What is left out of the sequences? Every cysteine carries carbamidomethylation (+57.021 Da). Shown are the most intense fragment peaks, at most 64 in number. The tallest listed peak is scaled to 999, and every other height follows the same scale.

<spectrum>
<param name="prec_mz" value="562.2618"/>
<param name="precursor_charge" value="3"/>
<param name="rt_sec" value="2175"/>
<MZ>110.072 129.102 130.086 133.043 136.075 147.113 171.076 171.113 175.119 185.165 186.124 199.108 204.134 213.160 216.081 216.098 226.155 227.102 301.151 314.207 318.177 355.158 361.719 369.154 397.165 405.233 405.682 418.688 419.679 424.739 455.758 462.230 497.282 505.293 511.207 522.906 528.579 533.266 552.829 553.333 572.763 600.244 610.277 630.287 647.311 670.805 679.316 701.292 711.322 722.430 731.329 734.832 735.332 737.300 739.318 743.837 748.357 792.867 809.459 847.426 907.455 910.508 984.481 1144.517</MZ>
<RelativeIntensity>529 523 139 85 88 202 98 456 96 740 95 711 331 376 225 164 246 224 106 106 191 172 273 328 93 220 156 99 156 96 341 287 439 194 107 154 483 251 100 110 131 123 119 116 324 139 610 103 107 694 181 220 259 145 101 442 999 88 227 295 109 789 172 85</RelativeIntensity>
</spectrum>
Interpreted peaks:
mz,ion
147.113,y1 +K
204.134,y2 +G
318.177,y3 +N
462.230,y5 +GS
533.266,y6 +A
647.311,y7 +N
748.357,y8 +T
847.426,y9 +V
984.481,y10 +H
1144.517,y11 +C
572.763,y11^2
679.316,y14^2 +GGV
743.837,y15^2 +E
528.579,y16^3 +P
199.108,b2 +TP
701.292,b7
419.679,b8^2 +H
129.102,y1-H2O
130.086,y1-NH3
186.124,y2-H2O
301.151,y3-NH3
630.287,y7-NH3
731.329,y8-NH3
670.805,y14-NH3^2
734.832,y15-H2O^2
735.332,y15-NH3^2
171.113,a2
216.098,int TN
227.102,int PE
397.165,int VCH
600.244,int PEGGVC
110.072,immonium H
133.043,immonium C(cam)
Suggested sequence: TPEGGVCHVTNAGSNGK, 0.99
PTMs: only the fixed ones
Theoretical neutral mass: 1683.7635 Da
Intensity explained: 56%
Bond coverage: 13 of 16
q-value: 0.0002
Observed mass: 1683.764 Da
Stretches of unproven order: G4-V6, G13-S14

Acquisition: The sample: organism: microbial mat metagenome (Epsilon- and Gammaproteobacteria); material: filamentous microbial biofilm; setting: shallow-water marine gas vent, about 3 m depth; extract: total protein, Laemmli buffer and urea, in-gel trypsin digest; method: label-free nanoLC-MS/MS, C18, Q Exactive HF, data-dependent acquisition. The protease here was trypsin.